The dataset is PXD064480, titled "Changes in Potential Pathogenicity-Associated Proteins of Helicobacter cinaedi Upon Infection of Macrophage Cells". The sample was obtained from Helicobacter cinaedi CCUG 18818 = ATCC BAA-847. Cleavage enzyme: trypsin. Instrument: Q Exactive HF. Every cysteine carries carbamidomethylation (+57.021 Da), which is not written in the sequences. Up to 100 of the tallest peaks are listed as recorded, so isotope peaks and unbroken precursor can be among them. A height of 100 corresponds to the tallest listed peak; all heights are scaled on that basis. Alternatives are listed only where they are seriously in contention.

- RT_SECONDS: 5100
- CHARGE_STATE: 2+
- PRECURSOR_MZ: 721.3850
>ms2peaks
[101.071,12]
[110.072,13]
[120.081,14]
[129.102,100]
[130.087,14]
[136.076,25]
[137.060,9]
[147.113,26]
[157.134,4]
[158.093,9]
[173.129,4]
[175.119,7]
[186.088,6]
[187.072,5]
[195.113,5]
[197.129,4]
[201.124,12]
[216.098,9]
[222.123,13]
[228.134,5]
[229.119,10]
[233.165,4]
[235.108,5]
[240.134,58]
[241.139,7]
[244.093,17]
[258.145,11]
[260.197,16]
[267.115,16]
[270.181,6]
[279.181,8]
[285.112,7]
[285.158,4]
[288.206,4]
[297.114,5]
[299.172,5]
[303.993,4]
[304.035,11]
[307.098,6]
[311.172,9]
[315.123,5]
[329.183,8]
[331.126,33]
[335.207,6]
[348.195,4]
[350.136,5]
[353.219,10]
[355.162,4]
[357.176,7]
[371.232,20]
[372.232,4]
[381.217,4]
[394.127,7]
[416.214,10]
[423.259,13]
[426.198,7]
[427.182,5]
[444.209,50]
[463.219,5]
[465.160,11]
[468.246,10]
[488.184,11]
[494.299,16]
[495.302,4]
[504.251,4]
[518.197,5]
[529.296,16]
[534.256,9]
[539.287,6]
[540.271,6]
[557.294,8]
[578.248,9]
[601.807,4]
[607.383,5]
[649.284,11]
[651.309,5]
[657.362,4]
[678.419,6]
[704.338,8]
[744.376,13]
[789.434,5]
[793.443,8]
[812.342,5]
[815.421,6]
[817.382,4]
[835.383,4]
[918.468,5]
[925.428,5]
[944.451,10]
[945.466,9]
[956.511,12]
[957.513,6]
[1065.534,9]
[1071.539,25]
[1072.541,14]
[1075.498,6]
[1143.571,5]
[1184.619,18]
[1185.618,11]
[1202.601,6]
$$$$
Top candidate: EKIDYDAIAYIK
Probability correct: 99%
Modifications: none; Theoretical neutral mass: 1440.7500 Da; Intensity explained: 45%; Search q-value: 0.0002; Observed mass: 1440.755 Da; Stretches of unproven order: E1-K2
Identified fragments:
147.113  y_1 +K
260.197  y_2 +I
423.259  y_3 +Y
494.299  y_4 +A
607.383  y_5 +I
678.419  y_6 +A
793.443  y_7 +D
956.511  y_8 +Y
1071.539  y_9 +D
1184.619  y_10 +I
258.145  b_2 +EK
371.232  b_3 +I
835.383  b_7
129.102  y_1-H2O
130.087  y_1-NH3
240.134  b_2-H2O
353.219  b_3-H2O
468.246  b_4-H2O
817.382  b_7-H2O
348.195  int(IAY)
350.136  int(YDA)
394.127  int(DYD)
463.219  int(YDAI)
465.160  int(DYDA)
136.076  Y immonium
241.139  b_2-H2O iso1
372.232  b_3 iso1
495.302  y_4 iso1
957.513  y_8 iso1
1072.541  y_9 iso1
1185.618  y_10 iso1